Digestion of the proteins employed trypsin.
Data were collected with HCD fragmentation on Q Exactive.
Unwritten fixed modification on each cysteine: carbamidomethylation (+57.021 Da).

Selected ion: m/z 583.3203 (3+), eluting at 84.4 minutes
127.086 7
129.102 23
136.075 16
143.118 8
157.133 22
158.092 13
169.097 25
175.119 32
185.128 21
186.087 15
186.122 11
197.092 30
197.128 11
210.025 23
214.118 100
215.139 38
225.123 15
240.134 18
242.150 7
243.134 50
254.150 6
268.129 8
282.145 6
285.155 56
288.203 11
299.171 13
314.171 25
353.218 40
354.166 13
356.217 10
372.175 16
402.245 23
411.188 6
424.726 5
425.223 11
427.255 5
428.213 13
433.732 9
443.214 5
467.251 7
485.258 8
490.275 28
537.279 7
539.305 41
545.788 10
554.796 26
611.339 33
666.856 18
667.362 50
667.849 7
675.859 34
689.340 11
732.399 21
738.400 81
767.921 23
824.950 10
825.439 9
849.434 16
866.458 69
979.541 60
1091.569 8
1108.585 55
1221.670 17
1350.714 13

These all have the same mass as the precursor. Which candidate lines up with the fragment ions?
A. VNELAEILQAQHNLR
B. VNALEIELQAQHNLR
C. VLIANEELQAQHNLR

B
Count the b and y ions that match: 15 for A, 20 for B and 13 for C.

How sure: almost certain, 99%
Identified fragments: int. AL-28 (157.133); y1-17 (158.092); y1 (175.119); int. AL (185.128); int. NA (186.087); a2 (186.122); b2-17 (197.092); b2 (214.118); int. LE-28 (215.139); int. LE-18 (225.123); int. LQ (242.150); int. LE (243.134); b3-17 (268.129); b3 (285.155); y2 (288.203); int. NAL (299.171); int. ALE (314.171); int. EIE-18 (354.166); int. LEI (356.217); int. EIE (372.175); y3 (402.245); y7-17^2+ (425.223); int. ALEI (427.255); int. NALE (428.213); y7^2+ (433.732); int. LEIE (485.258); y8^2+ (490.275); y4 (539.305); y9-18^2+ (545.788); y9^2+ (554.796); y10^2+ (611.339); y11-18^2+ (666.856); y5 (667.362); y11^2+ (675.859); y12^2+ (732.399); y6 (738.400); y13^2+ (767.921); y7-17 (849.434); y7 (866.458); y8 (979.541); y9 (1108.585); y10 (1221.670); y11 (1350.714)